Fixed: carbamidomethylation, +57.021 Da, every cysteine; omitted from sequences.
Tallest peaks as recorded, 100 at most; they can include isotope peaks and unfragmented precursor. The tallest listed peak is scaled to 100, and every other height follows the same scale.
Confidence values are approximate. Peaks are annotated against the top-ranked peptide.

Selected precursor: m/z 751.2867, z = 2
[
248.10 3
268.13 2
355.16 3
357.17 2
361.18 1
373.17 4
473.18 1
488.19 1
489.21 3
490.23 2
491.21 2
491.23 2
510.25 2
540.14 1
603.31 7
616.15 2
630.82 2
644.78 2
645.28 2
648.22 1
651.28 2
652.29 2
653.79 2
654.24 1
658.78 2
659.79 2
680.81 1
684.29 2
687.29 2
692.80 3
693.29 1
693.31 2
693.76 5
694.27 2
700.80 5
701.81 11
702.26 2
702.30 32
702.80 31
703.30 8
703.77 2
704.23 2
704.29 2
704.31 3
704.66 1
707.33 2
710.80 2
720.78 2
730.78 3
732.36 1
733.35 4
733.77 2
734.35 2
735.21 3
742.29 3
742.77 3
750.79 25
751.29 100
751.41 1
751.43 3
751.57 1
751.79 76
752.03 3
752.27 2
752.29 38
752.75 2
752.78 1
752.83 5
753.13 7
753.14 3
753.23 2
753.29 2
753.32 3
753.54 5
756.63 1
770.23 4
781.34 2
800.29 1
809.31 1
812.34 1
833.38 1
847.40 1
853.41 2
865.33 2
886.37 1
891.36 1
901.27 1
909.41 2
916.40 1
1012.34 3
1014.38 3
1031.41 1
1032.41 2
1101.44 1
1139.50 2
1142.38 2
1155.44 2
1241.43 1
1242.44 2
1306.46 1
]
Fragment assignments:
361.18,y3+
490.23,y4+
603.31,y5+
732.36,y6+
847.40,y7+
1014.38,y8+
693.76,y11++
373.17,b3+
488.19,b4+
770.23,b6+
1012.34,b8+
916.40,y8-H3PO4+
1031.41,y9-H3PO4+
1241.43,y10-NH3+
644.78,y11-H3PO4++
355.16,b3-H2O+
702.30,precursor-H3PO4++
742.29,precursor-H2O++
742.77,precursor-NH3++
751.29,precursor++
702.80,precursor-H3PO4++ M+1
703.30,precursor-H3PO4++ M+2
1242.44,y10-NH3+ M+1
Best match: DKEDS(ph)DELEEGR 0.99
Mods: phosphorylation on S5
Elemental formula: C55H89N16O31P
Calculated mass: 1500.5617 Da
Cleavages seen: 8 of 11
From protein: REST corepressor 2 (RCOR2, Q8IZ40)
Location: 198-209
Taxon: Homo sapiens

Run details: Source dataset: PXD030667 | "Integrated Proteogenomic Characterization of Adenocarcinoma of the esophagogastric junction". The sample under study is from Homo sapiens. Cleavage enzyme: trypsin. Instrument of acquisition: autoflex.